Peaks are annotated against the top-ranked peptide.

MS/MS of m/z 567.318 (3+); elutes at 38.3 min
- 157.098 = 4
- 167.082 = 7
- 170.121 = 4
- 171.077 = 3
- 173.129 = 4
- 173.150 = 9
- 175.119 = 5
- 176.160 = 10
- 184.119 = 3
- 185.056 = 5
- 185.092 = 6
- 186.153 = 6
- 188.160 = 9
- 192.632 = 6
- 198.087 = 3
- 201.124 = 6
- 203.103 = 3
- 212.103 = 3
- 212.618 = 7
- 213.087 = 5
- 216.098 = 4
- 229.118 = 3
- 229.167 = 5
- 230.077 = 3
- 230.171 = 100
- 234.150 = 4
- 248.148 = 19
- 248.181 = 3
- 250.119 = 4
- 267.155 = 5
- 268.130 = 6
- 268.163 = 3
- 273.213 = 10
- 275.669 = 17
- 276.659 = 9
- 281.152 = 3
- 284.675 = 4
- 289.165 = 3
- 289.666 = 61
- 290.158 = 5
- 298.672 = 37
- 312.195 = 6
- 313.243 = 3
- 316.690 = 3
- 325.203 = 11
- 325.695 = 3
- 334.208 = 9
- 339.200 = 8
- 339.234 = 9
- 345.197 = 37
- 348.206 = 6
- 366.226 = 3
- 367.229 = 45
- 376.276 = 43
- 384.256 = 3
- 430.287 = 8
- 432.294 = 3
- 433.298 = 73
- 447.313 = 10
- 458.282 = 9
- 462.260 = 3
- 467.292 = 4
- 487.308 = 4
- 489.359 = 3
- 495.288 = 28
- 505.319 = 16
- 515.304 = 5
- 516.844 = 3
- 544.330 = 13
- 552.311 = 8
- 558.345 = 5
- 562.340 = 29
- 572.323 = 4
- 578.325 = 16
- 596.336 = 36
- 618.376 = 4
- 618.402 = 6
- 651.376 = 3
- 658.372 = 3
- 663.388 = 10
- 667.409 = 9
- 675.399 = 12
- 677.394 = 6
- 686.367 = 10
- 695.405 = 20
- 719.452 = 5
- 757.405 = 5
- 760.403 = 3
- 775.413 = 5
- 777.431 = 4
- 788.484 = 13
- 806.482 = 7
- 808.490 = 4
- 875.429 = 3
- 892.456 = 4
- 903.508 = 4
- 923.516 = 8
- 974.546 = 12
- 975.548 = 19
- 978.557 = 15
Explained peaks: 376.276 y_1 | 433.298 y_2 | 562.340 y_3 | 663.388 y_4 | 777.431 y_5 | 892.456 y_6 | 367.229 b_1 | 184.119 b_1(2+) | 495.288 b_2 | 248.148 b_2(2+) | 596.336 b_3 | 298.672 b_3(2+) | 695.405 b_4 | 348.206 b_4(2+) | 808.490 b_5 | 923.516 b_6 | 462.260 b_6(2+) | 544.330 y_3-18 | 760.403 y_5-17 | 875.429 y_6-17 | 578.325 b_3-18 | 289.666 b_3-18(2+) | 290.158 b_3-17(2+) | 677.394 b_4-18 | 339.200 b_4-18(2+) | 339.234 a_1 | 467.292 a_2 | 667.409 a_4 | 173.129 internal-TV-28 | 198.087 internal-NT-18 | 201.124 internal-TV | 216.098 internal-NT | 229.118 internal-LD | 230.077 internal-DN | 230.171 tag ion
Matches:
- [TMT6plex]-HQTVLDNTEGK[TMT6plex], 0.99
Modified residues: a TMT 6/10/11-plex tag on the N-terminus and a TMT 6/10/11-plex tag on K11
Molecular formula: C67[13C]8H124N18[15N]2O24
Calculated monoisotopic mass: 1698.9306 Da
Matched intensity: 59%
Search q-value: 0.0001
Measured neutral mass: 1698.932 Da
Another precursor seems to contribute: [TMT6plex]-DLGGNAK[TMT6plex]/2 at m/z 566.84, with 447.313 y_2 | 458.282 b_2 | 515.304 b_3 | 572.323 b_4 | 618.376 y_4 | 675.399 y_5 | 686.367 b_5 | 757.405 b_6 | 788.484 y_6

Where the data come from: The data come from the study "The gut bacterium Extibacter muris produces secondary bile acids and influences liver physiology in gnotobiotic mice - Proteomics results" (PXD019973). Organism(s): Mus musculus. The sample: material: liver. Proteins were digested with trypsin. Which instrument? Q Exactive HF.